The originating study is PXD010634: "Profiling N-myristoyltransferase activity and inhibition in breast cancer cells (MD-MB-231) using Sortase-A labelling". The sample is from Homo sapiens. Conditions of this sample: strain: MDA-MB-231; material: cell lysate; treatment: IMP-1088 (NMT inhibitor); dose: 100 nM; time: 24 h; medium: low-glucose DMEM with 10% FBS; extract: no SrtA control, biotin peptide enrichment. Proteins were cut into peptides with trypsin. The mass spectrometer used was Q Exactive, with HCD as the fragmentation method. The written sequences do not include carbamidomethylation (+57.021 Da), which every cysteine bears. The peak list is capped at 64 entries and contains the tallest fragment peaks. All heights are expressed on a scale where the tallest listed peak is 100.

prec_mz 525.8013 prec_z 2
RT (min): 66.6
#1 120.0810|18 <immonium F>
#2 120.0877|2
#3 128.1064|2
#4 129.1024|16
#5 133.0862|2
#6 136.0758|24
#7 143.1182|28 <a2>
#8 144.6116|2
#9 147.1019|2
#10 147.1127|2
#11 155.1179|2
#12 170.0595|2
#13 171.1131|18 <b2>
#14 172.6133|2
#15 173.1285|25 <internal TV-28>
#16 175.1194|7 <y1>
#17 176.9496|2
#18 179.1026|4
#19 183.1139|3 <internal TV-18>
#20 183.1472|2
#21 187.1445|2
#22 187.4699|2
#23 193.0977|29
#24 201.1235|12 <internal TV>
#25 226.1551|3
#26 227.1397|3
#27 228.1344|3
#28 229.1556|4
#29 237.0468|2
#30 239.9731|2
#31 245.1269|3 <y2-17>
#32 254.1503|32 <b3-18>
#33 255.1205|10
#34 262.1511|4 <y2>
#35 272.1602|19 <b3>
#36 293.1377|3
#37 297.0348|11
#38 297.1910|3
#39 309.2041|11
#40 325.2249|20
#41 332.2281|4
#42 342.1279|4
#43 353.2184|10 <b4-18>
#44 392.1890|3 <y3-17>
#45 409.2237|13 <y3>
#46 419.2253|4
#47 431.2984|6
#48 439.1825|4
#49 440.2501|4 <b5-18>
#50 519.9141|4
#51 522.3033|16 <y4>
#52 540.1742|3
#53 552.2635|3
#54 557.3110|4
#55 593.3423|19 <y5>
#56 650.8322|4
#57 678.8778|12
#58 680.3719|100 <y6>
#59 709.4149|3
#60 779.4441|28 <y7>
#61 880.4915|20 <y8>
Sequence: GLTVSALFSR [0.99]
PTMs: none | Elemental formula: C47H79N13O14 | Monoisotopic mass: 1049.5869 Da | Mass error: +1.0 ppm | Share of listed intensity explained: 62% | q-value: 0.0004 | Order taken from the database: G1-L2